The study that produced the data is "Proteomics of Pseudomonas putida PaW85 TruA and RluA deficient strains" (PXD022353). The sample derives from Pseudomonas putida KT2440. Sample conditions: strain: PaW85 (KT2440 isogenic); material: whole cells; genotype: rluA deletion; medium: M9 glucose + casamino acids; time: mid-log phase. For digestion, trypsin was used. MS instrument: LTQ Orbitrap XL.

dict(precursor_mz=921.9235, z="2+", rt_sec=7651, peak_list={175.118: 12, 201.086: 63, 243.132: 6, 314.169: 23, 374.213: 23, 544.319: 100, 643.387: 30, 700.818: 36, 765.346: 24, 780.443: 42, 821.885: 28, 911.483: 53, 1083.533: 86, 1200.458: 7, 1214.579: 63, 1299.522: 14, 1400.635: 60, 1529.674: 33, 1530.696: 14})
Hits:
  AEIEGEMGDMHVGLQAR 99%
Modifications: none; Molecular formula: C75H123N23O27S2; Explained intensity: 98%; Backbone bonds with an ion: 11 of 16; Source protein: Protein RecA (recA, Q88ME4); Protein positions: 152-168; Species: Pseudomonas putida; Precursor neutral mass: 1841.832 Da; Order not fixed by the main ion series: A1-E2, G5-E6, G8-D9, G13-L14, Q15-A16
Interpreted peaks: 544.319 (y5), 1083.533 (y10), 201.086 (b2), 1214.579 (y11), 1400.635 (y13), 911.483 (y8), 780.443 (y7), 700.818 (y13^2), 1529.674 (y14), 643.387 (y6), 821.885 (y15^2), 765.346 (y14^2), 314.169 (b3), 374.213 (y3), 1299.522 (b12), 175.118 (y1), 1200.458 (b11), 243.132 (EI internal)